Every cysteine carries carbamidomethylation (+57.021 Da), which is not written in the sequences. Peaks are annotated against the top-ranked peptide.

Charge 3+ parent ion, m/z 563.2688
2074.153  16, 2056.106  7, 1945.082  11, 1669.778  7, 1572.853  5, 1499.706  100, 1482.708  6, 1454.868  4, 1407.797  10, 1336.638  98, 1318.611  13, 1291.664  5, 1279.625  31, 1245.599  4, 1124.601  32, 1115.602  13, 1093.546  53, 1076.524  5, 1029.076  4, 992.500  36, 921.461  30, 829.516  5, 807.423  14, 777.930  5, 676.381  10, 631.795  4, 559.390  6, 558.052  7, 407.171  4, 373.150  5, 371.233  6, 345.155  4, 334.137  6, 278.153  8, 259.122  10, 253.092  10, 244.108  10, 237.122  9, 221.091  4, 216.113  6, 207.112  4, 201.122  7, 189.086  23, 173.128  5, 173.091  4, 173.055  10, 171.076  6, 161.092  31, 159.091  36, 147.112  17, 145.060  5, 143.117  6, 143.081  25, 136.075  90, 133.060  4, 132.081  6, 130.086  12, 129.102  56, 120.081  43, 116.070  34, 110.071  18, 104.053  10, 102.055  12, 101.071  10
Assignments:
m/z 102.055: immonium E
m/z 104.053: immonium M
m/z 129.102: y1-18
m/z 130.086: y1-17
m/z 136.075: immonium Y
m/z 147.112: y1
m/z 159.091: immonium W
m/z 161.092: a2
m/z 171.076: b2-18
m/z 173.091: int(TA)
m/z 189.086: b2
m/z 216.113: int(GW-28)
m/z 221.091: int(YG)
m/z 244.108: int(GW)
m/z 278.153: y2
m/z 334.137: b3-18
m/z 345.155: int(GWT)
m/z 407.171: int(YGW)
m/z 676.381: y5
m/z 807.423: y6
m/z 921.461: y7
m/z 992.500: y8
m/z 1076.524: y9-17
m/z 1093.546: y9
m/z 1279.625: y10
m/z 1336.638: y11
m/z 1499.706: y12
Call: STYGWTANMERIMK
Assignment confidence: almost certain
PTMs: none | Calculated monoisotopic mass: 1686.7858 Da | Precursor mass error: -0.7 ppm | Backbone bonds with an ion: 10 of 13 | Precursor neutral mass: 1686.785 Da | Residues the ladder does not order: S1-T2, E10-I12

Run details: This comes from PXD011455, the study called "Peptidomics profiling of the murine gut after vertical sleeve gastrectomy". Origin (species): Mus musculus. Conditions of this sample: extract: 80% acetonitrile supernatant, HLB solid phase extraction, reduced and alkylated peptides. Proteolytic digestion was not part of the sample preparation. Data acquired on Q Exactive.